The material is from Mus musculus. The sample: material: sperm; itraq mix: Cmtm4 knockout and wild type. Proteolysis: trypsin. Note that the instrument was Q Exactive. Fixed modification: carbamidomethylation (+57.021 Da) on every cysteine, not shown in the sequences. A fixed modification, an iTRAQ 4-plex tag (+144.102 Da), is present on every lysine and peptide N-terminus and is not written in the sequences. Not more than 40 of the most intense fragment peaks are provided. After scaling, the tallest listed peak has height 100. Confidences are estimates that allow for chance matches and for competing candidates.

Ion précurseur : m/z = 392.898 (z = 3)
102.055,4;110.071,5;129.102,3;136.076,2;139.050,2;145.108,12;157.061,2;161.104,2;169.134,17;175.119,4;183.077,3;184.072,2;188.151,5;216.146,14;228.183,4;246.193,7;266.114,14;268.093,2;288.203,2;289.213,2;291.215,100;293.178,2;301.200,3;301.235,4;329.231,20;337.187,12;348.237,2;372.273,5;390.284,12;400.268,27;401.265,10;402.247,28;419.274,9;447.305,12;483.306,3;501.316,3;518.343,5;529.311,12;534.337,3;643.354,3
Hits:
- ALAENSGVK (0.99)
Modified residues: only the fixed ones | Calculated monoisotopic mass: 1175.6754 Da | Bond coverage: 8 of 8 | Measured neutral mass: 1175.672 Da | Order not shown by the fragments: none
Annotation: imm E = 102.06, cleaved tag = 145.11, a1 = 188.15, b1 = 216.15, y1 = 291.22, a2 = 301.24, b2 = 329.23, a3 = 372.27, y2 = 390.28, b3 = 400.27, y3 = 447.31, a4 = 501.32, b4 = 529.31, y4 = 534.34, b5 = 643.35